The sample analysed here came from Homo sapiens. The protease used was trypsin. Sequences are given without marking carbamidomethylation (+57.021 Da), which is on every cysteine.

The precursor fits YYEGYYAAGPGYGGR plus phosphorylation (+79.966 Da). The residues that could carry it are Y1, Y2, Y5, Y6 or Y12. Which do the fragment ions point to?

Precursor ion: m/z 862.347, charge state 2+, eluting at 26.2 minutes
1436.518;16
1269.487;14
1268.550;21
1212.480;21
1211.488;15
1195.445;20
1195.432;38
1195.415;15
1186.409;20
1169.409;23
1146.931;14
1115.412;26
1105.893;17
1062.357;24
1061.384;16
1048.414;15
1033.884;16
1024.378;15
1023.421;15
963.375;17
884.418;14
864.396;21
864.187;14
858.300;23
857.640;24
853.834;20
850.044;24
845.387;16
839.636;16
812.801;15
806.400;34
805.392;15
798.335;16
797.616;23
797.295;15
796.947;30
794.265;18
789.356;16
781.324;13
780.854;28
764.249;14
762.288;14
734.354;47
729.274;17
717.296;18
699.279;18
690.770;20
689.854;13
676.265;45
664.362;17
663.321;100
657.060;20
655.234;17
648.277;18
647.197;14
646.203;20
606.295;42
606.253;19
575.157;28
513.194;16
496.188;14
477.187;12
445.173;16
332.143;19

It is on Y6, making the peptide YYEGYY[Phospho]AAGPGYGGR. b5 at 676.265 and y10 at 1048.414 can be explained by Y6 but not by Y5. The fragment evidence, y11^2 at 606.253, b5 at 676.265 and y13^2 at 699.279, agrees with Y6 but not with Y2. Evidence: y11^2 at 606.253, b5 at 676.265 and y13^2 at 699.279. Fits Y6. Does not fit Y1.

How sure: 98%
Assigned peaks:
513.19: b4
606.25: y11^2
606.30: y6
663.32: y7
676.27: b5
690.77: y13-NH3^2
699.28: y13^2
734.35: y8
805.39: y9
853.83: parent-NH3^2
1048.41: y10
1061.38: b8
1211.49: y11